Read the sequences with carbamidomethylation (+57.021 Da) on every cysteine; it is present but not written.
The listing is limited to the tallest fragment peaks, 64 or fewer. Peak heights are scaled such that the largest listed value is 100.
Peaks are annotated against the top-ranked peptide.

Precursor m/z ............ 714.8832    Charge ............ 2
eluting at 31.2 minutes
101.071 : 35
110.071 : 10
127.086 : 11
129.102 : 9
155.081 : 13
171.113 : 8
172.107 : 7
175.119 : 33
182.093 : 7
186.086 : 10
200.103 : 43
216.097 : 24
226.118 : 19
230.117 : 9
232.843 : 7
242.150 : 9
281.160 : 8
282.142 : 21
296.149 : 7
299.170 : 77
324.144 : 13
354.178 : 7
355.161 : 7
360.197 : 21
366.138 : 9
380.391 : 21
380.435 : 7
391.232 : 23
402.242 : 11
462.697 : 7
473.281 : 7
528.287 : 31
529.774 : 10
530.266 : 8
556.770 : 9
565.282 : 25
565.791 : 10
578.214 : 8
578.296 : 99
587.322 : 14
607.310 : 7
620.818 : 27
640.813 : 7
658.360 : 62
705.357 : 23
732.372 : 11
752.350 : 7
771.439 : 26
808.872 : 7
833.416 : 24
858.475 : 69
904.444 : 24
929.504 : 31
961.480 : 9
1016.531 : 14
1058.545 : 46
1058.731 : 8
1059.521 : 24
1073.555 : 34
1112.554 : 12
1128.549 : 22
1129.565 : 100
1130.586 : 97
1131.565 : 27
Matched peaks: 101.071 is Imm-Q | 171.113 is b(2) | 175.119 is y(1) | 186.086 is int GQ | 216.097 is int GSA | 281.160 is b(3)-H2O | 282.142 is b(3)-NH3 | 299.170 is b(3) | 360.197 is y(3) | 473.281 is y(4) | 528.287 is y(11)-H2O(2+) | 565.791 is y(12)(2+) | 587.322 is y(5) | 620.818 is y(13)-H2O(2+) | 658.360 is y(6) | 771.439 is y(7) | 858.475 is y(8) | 929.504 is y(9) | 1016.531 is y(10) | 1073.555 is y(11) | 1112.554 is y(12)-H2O | 1130.586 is y(12)
Candidate: LGQGGSASLANINAR, confident, 99%
Modified residues: none; Molecular formula: C58H101N21O21; Theoretical neutral mass: 1427.7481 Da; Precursor mass error: +2.6 ppm; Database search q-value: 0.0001; Organism: Toxoplasma gondii; Neutral mass: 1427.752 Da; Order not fixed by the main ion series: L1-G2, N13-A14

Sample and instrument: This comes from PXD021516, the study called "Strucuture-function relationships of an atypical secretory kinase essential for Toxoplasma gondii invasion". Source organism: Toxoplasma gondii GT1. The proteins had been digested by trypsin. Source instrument: Q Exactive Plus.